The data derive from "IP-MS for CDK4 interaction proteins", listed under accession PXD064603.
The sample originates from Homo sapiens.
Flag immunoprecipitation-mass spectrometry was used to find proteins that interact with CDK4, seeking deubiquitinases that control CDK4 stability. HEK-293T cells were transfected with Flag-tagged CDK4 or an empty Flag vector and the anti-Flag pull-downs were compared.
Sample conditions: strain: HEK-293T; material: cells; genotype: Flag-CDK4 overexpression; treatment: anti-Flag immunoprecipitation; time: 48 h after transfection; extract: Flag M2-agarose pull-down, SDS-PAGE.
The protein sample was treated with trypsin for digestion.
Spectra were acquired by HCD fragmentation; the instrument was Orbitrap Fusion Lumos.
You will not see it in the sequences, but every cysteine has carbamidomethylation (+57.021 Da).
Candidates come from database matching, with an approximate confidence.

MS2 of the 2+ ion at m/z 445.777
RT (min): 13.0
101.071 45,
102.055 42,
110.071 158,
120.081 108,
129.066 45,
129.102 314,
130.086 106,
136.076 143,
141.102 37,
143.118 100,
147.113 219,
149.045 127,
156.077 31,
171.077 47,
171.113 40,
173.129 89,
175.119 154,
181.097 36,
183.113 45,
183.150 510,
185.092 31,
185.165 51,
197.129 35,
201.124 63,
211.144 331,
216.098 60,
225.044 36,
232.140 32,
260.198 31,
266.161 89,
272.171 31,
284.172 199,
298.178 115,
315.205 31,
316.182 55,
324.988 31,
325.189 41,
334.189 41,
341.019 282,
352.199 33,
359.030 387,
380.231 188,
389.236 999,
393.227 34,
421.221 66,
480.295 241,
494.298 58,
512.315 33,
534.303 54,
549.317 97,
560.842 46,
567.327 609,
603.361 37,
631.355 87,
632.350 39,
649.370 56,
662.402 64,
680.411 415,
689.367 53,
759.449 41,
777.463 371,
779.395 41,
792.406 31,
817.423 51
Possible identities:
1) IPLSPVHK	confident
Formula: C42H71N11O10; Backbone bonds with an ion: 6 of 7; Protein match: Ectonucleotide pyrophosphatase/phosphodiesterase family member 1 (ENPP1, P22413); Location: 718-725; Neutral mass: 889.539 Da; Order not shown by the fragments: P5-V6
Fragment assignments:
101.071 45 <none>,
102.055 42 <none>,
110.071 158 <immonium H>,
120.081 108 <none>,
129.066 45 <none>,
129.102 314 <y1-H2O>,
130.086 106 <y1-NH3>,
136.076 143 <none>,
141.102 37 <none>,
143.118 100 <none>,
147.113 219 <y1>,
149.045 127 <none>,
156.077 31 <none>,
171.077 47 <none>,
171.113 40 <none>,
173.129 89 <internal LS-CO>,
175.119 154 <none>,
181.097 36 <none>,
183.113 45 <internal LS-H2O>,
183.150 510 <a2>,
185.092 31 <internal SP>,
185.165 51 <none>,
197.129 35 <internal PV>,
201.124 63 <internal LS>,
211.144 331 <b2>,
216.098 60 <none>,
225.044 36 <none>,
232.140 32 <y4-NH3^2>,
260.198 31 <none>,
266.161 89 <y2-H2O>,
272.171 31 <none>,
284.172 199 <y2>,
298.178 115 <internal PLS>,
315.205 31 <none>,
316.182 55 <none>,
324.988 31 <none>,
325.189 41 <none>,
334.189 41 <internal PVH>,
341.019 282 <none>,
352.199 33 <none>,
359.030 387 <none>,
380.231 188 <y7-H2O^2>,
389.236 999 <y7^2>,
393.227 34 <none>,
421.221 66 <internal SPVH>,
480.295 241 <y4>,
494.298 58 <internal PLSPV>,
512.315 33 <none>,
534.303 54 <none>,
549.317 97 <y5-H2O>,
560.842 46 <none>,
567.327 609 <y5>,
603.361 37 <none>,
631.355 87 <internal PLSPVH>,
632.350 39 <none>,
649.370 56 <none>,
662.402 64 <y6-H2O>,
680.411 415 <y6>,
689.367 53 <none>,
759.449 41 <y7-H2O>,
777.463 371 <y7>,
779.395 41 <none>,
792.406 31 <none>,
817.423 51 <none>